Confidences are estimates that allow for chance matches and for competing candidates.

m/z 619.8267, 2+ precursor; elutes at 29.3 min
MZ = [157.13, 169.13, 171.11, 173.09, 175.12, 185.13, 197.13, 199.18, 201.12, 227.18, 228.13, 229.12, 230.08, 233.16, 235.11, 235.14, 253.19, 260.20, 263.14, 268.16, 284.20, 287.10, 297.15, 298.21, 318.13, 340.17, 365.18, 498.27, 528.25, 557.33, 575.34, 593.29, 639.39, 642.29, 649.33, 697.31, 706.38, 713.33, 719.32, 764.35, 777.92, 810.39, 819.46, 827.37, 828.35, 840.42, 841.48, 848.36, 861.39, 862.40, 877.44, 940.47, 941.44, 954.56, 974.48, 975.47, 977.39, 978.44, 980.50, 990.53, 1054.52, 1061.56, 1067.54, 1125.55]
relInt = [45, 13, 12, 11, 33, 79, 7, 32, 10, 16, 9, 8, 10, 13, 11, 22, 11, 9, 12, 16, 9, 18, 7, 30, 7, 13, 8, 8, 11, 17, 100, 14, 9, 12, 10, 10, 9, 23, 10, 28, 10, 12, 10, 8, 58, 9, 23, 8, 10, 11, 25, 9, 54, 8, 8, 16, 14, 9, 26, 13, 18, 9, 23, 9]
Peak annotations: a2 (157.13); b2 (185.13); y2-NH3 (201.12); b3 (298.21); y3 (365.18); y4 (528.25); y5 (642.29); y6-CH4SO (649.33); y6 (713.33); y7-CH4SO (764.35); y7 (828.35); y8-CH4SO (877.44); y8 (941.44); y9 (1054.52); y10-CH4SO (1061.56); y10 (1125.55)
Peptide: IAILN[Deamidated]ANYM[Oxidation]AK (0.99)
Precursor error: +1.0 ppm; Matched intensity: 38%; Bonds covered: 8 of 10; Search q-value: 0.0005; Measured neutral mass: 1237.639 Da

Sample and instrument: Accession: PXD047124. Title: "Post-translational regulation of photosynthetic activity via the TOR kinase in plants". The sample originates from Nicotiana benthamiana. Sample details: material: leaf; treatment: biotin labelling; time: 30 min; extract: streptavidin enrichment of biotinylated proteins. Protease: trypsin. Measured on Q Exactive (HCD).